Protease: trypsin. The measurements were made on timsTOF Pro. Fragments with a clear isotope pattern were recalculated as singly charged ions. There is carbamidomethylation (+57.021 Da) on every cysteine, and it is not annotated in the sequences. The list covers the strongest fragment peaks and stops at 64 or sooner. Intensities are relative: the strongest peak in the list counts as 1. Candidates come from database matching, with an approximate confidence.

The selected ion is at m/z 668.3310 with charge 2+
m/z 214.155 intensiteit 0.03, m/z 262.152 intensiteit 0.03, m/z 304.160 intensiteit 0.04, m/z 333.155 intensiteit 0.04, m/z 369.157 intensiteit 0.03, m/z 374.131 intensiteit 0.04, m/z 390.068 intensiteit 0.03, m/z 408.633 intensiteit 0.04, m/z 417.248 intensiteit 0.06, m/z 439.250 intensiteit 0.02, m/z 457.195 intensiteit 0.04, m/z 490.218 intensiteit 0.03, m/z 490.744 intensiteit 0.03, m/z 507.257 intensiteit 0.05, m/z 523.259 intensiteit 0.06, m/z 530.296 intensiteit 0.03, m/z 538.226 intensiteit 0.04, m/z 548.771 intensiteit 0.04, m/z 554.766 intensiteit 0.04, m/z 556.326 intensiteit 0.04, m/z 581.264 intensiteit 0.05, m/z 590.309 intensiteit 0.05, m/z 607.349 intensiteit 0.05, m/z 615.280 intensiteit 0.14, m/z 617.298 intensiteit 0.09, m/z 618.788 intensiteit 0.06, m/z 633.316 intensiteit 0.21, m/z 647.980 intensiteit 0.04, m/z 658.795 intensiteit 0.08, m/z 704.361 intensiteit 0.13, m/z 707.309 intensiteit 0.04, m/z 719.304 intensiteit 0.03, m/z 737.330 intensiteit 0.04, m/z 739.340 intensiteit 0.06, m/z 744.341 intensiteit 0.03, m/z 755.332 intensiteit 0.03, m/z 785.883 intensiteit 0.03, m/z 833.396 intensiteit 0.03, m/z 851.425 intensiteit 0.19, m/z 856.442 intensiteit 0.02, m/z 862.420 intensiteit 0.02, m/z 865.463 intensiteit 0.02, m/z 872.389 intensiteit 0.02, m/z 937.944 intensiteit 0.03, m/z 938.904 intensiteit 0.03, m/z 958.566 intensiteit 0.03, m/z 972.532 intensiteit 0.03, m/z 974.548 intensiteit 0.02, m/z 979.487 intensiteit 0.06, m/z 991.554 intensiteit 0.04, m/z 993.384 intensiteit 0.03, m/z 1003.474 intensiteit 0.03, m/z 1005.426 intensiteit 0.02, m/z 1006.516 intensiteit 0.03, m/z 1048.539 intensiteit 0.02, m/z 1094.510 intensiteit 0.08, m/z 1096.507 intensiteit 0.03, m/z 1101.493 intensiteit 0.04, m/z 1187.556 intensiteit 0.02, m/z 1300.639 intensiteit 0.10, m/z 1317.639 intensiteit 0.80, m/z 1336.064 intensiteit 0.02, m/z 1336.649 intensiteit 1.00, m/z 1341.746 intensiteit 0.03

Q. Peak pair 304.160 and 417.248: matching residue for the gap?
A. The residue matching the gap of 113.088 is leucine or isoleucine (L/I), residue mass 113.084.

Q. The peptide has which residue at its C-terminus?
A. Arginine, symbol R.

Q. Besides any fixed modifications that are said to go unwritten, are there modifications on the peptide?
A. No.

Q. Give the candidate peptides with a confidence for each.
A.
1. QIDQFASEIER - near certain, 99%

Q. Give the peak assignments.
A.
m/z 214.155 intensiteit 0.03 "a2", m/z 262.152 intensiteit 0.03 "?", m/z 304.160 intensiteit 0.04 "y2", m/z 333.155 intensiteit 0.04 "?", m/z 369.157 intensiteit 0.03 "?", m/z 374.131 intensiteit 0.04 "?", m/z 390.068 intensiteit 0.03 "?", m/z 408.633 intensiteit 0.04 "?", m/z 417.248 intensiteit 0.06 "y3", m/z 439.250 intensiteit 0.02 "?", m/z 457.195 intensiteit 0.04 "?", m/z 490.218 intensiteit 0.03 "?", m/z 490.744 intensiteit 0.03 "?", m/z 507.257 intensiteit 0.05 "?", m/z 523.259 intensiteit 0.06 "?", m/z 530.296 intensiteit 0.03 "?", m/z 538.226 intensiteit 0.04 "?", m/z 548.771 intensiteit 0.04 "?", m/z 554.766 intensiteit 0.04 "?", m/z 556.326 intensiteit 0.04 "?", m/z 581.264 intensiteit 0.05 "?", m/z 590.309 intensiteit 0.05 "?", m/z 607.349 intensiteit 0.05 "?", m/z 615.280 intensiteit 0.14 "b5-NH3", m/z 617.298 intensiteit 0.09 "?", m/z 618.788 intensiteit 0.06 "?", m/z 633.316 intensiteit 0.21 "y5", m/z 647.980 intensiteit 0.04 "?", m/z 658.795 intensiteit 0.08 "?", m/z 704.361 intensiteit 0.13 "y6", m/z 707.309 intensiteit 0.04 "?", m/z 719.304 intensiteit 0.03 "?", m/z 737.330 intensiteit 0.04 "?", m/z 739.340 intensiteit 0.06 "?", m/z 744.341 intensiteit 0.03 "?", m/z 755.332 intensiteit 0.03 "?", m/z 785.883 intensiteit 0.03 "?", m/z 833.396 intensiteit 0.03 "?", m/z 851.425 intensiteit 0.19 "y7", m/z 856.442 intensiteit 0.02 "?", m/z 862.420 intensiteit 0.02 "?", m/z 865.463 intensiteit 0.02 "?", m/z 872.389 intensiteit 0.02 "?", m/z 937.944 intensiteit 0.03 "?", m/z 938.904 intensiteit 0.03 "?", m/z 958.566 intensiteit 0.03 "?", m/z 972.532 intensiteit 0.03 "?", m/z 974.548 intensiteit 0.02 "?", m/z 979.487 intensiteit 0.06 "y8", m/z 991.554 intensiteit 0.04 "?", m/z 993.384 intensiteit 0.03 "?", m/z 1003.474 intensiteit 0.03 "?", m/z 1005.426 intensiteit 0.02 "?", m/z 1006.516 intensiteit 0.03 "?", m/z 1048.539 intensiteit 0.02 "?", m/z 1094.510 intensiteit 0.08 "y9", m/z 1096.507 intensiteit 0.03 "?", m/z 1101.493 intensiteit 0.04 "?", m/z 1187.556 intensiteit 0.02 "?", m/z 1300.639 intensiteit 0.10 "?", m/z 1317.639 intensiteit 0.80 "?", m/z 1336.064 intensiteit 0.02 "?", m/z 1336.649 intensiteit 1.00 "?", m/z 1341.746 intensiteit 0.03 "?"

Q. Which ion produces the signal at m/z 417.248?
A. m/z 417.248, ion y3, the last 3 residues (IER), charge 1+.

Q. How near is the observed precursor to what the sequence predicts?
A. Theory gives m/z 668.3306; the error is then +0.6 ppm.

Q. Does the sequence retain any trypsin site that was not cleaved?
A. No, none.

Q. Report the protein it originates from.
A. Dehydrogenase/reductase SDR family member 6 (Bdh2, Q8JZV9), residues 64 to 74.